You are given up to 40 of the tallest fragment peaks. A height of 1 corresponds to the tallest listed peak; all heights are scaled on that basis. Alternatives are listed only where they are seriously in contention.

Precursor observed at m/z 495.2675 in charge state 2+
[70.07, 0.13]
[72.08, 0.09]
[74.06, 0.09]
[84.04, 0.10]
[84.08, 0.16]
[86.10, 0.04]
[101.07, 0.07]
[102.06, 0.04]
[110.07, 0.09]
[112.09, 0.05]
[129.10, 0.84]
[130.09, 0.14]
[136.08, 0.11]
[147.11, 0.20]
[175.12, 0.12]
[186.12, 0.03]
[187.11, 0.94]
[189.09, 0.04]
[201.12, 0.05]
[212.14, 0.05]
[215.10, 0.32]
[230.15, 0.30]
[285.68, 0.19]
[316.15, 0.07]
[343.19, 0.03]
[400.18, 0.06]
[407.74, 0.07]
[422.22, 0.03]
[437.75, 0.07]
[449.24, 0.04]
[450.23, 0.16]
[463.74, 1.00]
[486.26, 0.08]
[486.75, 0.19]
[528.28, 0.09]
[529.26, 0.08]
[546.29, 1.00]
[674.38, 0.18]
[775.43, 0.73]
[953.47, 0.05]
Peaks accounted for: y1 +K = 147.11 | y4 +SSQ = 449.24 | y5 +P = 546.29 | y6 +K = 674.38 | y7 +T = 775.43 | y8 2+ +V = 437.75 | b2 +DV = 215.10 | b3 +T = 316.15 | b8 2+ = 422.22 | y1-H2O = 129.10 | y1-NH3 = 130.09 | y5-H2O = 528.28 | y5-NH3 = 529.26 | a2 = 187.11 | precursor-H2O 2+ = 486.26 | precursor-NH3 2+ = 486.75 | VT internal = 201.12 | TK-H2O internal = 212.14 | TK internal = 230.15 | PSSQ internal = 400.18 | imm. P = 70.07 | imm. V = 72.08 | imm. T = 74.06 | imm. Q-NH3 = 84.04 | imm. K-NH3 = 84.08 | imm. Q = 101.07
Hits:
#1 DVTKPSSQK 99%
Elemental formula: C41H72N12O16; Intensity explained: 75%; From protein: Diacylglycerol kinase eta (DGKH, Q86XP1); Location: 602-610; Precursor neutral mass: 988.520 Da; Order not shown by the fragments: S6-Q8

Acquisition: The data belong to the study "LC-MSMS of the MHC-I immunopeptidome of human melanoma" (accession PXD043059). Biological source: Homo sapiens. The peptides went into the measurement without being digested by a protease. MS used: orbitrap.